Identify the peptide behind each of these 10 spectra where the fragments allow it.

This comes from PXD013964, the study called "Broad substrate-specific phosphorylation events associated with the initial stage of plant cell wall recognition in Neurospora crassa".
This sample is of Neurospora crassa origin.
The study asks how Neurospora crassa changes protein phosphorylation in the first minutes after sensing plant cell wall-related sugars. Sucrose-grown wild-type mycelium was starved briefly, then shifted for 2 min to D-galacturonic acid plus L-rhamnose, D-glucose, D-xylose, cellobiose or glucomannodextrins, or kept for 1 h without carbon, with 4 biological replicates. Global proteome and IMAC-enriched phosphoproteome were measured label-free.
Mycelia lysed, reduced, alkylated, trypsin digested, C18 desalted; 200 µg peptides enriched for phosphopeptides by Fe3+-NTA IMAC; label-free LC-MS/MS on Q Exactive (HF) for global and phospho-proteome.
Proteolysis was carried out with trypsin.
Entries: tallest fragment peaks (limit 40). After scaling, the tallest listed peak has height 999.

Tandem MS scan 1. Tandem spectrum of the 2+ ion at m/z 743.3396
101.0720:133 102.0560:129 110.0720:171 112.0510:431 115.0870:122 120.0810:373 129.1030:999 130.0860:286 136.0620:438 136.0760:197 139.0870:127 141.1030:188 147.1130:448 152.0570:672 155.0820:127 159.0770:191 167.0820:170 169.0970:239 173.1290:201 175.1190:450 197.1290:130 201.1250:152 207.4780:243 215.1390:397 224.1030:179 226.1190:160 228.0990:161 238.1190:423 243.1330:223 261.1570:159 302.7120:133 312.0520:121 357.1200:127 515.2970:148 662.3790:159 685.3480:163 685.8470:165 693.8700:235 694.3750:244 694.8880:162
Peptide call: ATSLS(ph)SGPEDWKK (confidence 0.25) or AT(ph)SLSSGPEDWKK (confidence 0.15) or ATSLSS(ph)GPEDWKK (confidence 0.15) or something unlisted (confidence 0.45)
The doubt is over which residue is modified.
Interpreted peaks for the leading candidate:
102.0560,imm. E
129.1030,y1-H2O+
130.0860,y1-NH3+
147.1130,y1+
155.0820,b2-H2O+

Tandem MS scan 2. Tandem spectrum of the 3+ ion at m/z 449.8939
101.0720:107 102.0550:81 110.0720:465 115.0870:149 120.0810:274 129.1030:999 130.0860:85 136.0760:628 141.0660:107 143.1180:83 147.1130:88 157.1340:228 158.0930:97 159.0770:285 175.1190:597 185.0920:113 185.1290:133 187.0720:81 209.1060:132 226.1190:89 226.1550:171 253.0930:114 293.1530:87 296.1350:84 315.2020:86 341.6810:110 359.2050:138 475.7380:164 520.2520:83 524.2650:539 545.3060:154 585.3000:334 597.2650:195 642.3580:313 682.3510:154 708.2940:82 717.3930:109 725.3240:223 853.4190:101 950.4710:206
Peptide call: HASPTATPPESPR (confidence 0.95)
Interpreted peaks:
102.0550,imm. E
110.0720,imm. H
158.0930,y1-NH3+
175.1190,y1+
209.1060,b2+
293.1530,y5++
296.1350,b3+
341.6810,y6++
359.2050,y3+
585.3000,y5+
682.3510,y6+
Likely co-fragmented peptide: IADPPKQGYSDR [z=3] - b2+ 185.1290, y5+ 597.2650, y6+ 725.3240, y7+ 853.4190, y8+ 950.4710

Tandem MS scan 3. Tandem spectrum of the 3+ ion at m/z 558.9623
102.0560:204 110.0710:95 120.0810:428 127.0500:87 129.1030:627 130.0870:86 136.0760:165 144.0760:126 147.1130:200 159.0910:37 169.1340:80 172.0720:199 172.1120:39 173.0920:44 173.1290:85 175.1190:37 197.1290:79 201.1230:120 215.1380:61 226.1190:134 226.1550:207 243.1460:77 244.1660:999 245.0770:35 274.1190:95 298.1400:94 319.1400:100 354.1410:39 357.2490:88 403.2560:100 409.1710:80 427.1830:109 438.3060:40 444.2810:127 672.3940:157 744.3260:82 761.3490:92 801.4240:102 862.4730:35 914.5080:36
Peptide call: NGFNKAELEDLSLPK (confidence 0.99)
Interpreted peaks:
102.0560,imm. E
120.0810,imm. F
129.1030,y1-H2O+
130.0870,y1-NH3+
144.0760,a2+
147.1130,y1+
172.0720,b2+
173.1290,internal LS-CO
201.1230,internal LS
226.1550,y2-H2O+
243.1460,internal NK
244.1660,y2+
245.0770,internal ED
319.1400,b3+
357.2490,y3+
444.2810,y4+
672.3940,y6+
744.3260,b7-NH3+
761.3490,b7+
801.4240,y7+
914.5080,y8+

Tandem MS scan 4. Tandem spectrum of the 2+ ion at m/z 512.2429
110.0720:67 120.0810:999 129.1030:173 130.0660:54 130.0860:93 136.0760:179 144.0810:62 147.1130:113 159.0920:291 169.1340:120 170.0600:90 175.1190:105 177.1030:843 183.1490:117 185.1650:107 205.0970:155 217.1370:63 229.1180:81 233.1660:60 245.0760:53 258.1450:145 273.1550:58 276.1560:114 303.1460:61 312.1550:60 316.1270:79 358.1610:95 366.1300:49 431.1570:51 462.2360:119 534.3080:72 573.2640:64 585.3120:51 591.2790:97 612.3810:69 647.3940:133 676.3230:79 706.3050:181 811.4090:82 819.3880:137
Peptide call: GFLDEWEK (confidence 0.99)
Interpreted peaks:
120.0810,imm. F
129.1030,y1-H2O+
130.0860,y1-NH3+
147.1130,y1+
159.0920,imm. W
177.1030,a2+
205.0970,b2+
229.1180,internal LD
245.0760,internal DE
258.1450,y2-H2O+
276.1560,y2+
316.1270,internal EW
358.1610,internal LDE
431.1570,internal DEW
462.2360,y3+
573.2640,y4-H2O+
591.2790,y4+
706.3050,y5+
819.3880,y6+

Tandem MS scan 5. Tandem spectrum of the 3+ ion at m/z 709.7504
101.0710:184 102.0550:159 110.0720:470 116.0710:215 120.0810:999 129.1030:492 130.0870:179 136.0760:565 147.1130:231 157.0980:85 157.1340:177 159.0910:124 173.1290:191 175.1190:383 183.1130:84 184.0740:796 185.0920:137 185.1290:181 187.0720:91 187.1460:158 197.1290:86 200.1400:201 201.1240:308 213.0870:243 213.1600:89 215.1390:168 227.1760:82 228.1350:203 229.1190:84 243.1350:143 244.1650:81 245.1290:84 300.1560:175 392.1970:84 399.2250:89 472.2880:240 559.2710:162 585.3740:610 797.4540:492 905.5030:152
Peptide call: LPFFLSSLLALQPDIPSLR (confidence 0.90)
Interpreted peaks:
101.0710,imm. Q
120.0810,imm. F
175.1190,y1+
228.1350,y4-NH3++
392.1970,internal PFF
399.2250,y7++
472.2880,y4+
585.3740,y5+
797.4540,y7+
905.5030,b8+

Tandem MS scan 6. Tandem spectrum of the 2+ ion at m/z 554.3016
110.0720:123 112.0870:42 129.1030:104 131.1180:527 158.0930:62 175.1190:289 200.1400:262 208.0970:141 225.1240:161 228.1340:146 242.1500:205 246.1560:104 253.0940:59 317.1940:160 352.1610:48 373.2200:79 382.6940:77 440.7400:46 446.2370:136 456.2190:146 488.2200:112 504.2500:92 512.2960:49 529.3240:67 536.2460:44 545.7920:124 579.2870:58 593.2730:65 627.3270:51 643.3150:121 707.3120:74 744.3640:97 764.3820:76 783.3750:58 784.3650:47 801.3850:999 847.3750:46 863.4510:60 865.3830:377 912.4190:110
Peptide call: NIVHDRPTR (confidence 0.99)
Interpreted peaks:
110.0720,imm. H
112.0870,imm. R-NH3
158.0930,y1-NH3+
175.1190,y1+
200.1400,a2+
228.1340,b2+
352.1610,internal VHD
373.2200,y3+
382.6940,y6-NH3++
440.7400,y7++
512.2960,y4-NH3+
529.3240,y4+
545.7920,p-NH3++
579.2870,b5+
627.3270,y5-NH3+
764.3820,y6-NH3+
863.4510,y7-NH3+

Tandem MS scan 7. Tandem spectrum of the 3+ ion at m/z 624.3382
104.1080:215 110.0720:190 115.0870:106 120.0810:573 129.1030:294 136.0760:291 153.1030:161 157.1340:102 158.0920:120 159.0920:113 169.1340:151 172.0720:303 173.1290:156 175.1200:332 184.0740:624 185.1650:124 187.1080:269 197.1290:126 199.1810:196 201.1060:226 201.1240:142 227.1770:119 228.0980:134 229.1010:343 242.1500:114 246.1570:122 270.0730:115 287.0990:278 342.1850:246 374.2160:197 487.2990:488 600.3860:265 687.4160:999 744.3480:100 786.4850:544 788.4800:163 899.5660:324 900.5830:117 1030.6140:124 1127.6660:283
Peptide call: NGDVSSALPMLVSILQAR (confidence 0.99)
Interpreted peaks:
158.0920,y1-NH3+
172.0720,b2+
173.1290,internal SI-CO
175.1200,y1+
187.1080,internal VS
199.1810,internal IL-CO
201.1060,internal PM-CO
201.1240,internal SI
227.1770,internal IL
229.1010,internal PM
242.1500,internal LQ
246.1570,y2+
270.0730,b3-NH3+
287.0990,b3+
342.1850,internal LPM
374.2160,y3+
487.2990,y4+
600.3860,y5+
687.4160,y6+
744.3480,b8+
786.4850,y7+
899.5660,y8+
1030.6140,y9+
1127.6660,y10+

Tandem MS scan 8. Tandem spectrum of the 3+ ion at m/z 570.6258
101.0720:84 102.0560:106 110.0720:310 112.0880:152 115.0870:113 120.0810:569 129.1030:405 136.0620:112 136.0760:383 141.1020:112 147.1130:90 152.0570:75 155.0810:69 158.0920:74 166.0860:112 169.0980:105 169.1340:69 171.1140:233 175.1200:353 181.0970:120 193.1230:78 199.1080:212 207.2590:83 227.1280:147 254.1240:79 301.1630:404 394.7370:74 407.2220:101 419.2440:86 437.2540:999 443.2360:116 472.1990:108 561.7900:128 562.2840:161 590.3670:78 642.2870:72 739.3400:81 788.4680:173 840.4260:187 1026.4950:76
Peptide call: APAKFT(ph)PEPTSLSKR (confidence 0.90)
Interpreted peaks:
102.0560,imm. E
112.0880,imm. R-NH3
120.0810,imm. F
141.1020,a2+
158.0920,y1-NH3+
169.0980,b2+
175.1200,y1+
394.7370,y7++
590.3670,y5+
788.4680,y7+

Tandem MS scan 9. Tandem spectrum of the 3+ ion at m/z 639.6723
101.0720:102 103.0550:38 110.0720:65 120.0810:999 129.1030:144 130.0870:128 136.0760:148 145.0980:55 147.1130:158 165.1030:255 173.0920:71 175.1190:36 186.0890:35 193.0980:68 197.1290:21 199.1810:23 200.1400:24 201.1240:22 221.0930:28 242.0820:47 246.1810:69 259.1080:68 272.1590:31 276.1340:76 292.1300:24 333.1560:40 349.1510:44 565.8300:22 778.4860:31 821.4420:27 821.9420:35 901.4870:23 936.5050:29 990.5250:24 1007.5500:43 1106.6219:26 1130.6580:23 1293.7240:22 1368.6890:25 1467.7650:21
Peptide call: FQGYQYGGRPLGLSFVK (confidence 0.90)
Interpreted peaks:
101.0720,imm. Q
120.0810,imm. F
129.1030,y1-H2O+
130.0870,y1-NH3+
136.0760,imm. Y
147.1130,y1+
186.0890,internal QG
193.0980,internal GY-CO
197.1290,y3++
201.1240,internal LS
221.0930,internal GY
246.1810,y2+
259.1080,b2-NH3+
276.1340,b2+
292.1300,internal YQ
333.1560,b3+
349.1510,internal QGY
565.8300,y11++
821.4420,y15++
821.9420,y15++ 13C
1130.6580,y11+
1293.7240,y12+

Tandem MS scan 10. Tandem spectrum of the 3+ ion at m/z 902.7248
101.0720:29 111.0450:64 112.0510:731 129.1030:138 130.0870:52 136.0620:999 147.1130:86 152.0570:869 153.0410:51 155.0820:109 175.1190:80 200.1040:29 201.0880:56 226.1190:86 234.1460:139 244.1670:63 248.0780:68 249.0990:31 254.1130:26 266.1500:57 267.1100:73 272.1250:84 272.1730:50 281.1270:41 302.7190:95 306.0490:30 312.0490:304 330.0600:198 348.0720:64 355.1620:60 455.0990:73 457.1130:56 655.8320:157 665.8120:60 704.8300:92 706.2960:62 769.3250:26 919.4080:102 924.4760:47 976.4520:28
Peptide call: EHEASGSAQTQAQVS(ph)PVNVNC(cam)EQR (confidence 0.60) or something unlisted (confidence 0.40)
Interpreted peaks:
101.0720,imm. Q
175.1190,y1+
249.0990,b2-H2O+
267.1100,b2+
706.2960,y5+
919.4080,y7+